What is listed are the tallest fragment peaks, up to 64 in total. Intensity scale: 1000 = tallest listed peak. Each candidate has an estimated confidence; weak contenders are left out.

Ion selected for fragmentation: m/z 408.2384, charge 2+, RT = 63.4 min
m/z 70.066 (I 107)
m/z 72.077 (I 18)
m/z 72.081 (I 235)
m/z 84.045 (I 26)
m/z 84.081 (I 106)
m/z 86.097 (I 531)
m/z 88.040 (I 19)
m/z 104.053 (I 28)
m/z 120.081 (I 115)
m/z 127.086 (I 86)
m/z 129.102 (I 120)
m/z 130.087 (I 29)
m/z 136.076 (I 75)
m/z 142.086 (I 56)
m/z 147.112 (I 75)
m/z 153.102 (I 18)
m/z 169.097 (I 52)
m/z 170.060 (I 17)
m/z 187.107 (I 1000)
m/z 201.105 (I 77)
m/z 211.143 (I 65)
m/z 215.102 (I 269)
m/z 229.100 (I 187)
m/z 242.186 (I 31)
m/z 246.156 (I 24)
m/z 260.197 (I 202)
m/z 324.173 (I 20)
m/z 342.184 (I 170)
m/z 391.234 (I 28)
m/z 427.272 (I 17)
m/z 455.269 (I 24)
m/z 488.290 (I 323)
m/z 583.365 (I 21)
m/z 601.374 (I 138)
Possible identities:
  DVLPMLK [very high]
Molecular formula: C37H66N8O10S | Precursor error: -0.0 ppm | Matched intensity: 87% | Bonds covered: 5 of 6 | Neutral mass: 814.462 Da | Residues the ladder does not order: D1-V2
Fragment ions: 70.07 = P immonium, 72.08 = V immonium, 84.08 = K-NH3 immonium, 86.10 = L/I immonium, 88.04 = a1, 104.05 = M immonium, 129.10 = y1-H2O, 130.09 = y1-NH3, 147.11 = y1, 187.11 = a2, 201.11 = internal PM-CO, 211.14 = internal LP, 215.10 = b2, 229.10 = internal PM, 242.19 = y2-H2O, 260.20 = y2, 342.18 = internal LPM, 391.23 = y3, 455.27 = internal LPML, 488.29 = y4, 601.37 = y5

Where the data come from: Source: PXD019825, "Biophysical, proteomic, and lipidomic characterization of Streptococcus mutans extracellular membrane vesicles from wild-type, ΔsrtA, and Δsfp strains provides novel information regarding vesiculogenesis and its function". This one is from Streptococcus mutans serotype C. Sample details: material: cytoplasmic membrane; medium: Terleckyj defined medium; genotype: srtA deletion. The protease here was trypsin. Which instrument? Q Exactive HF.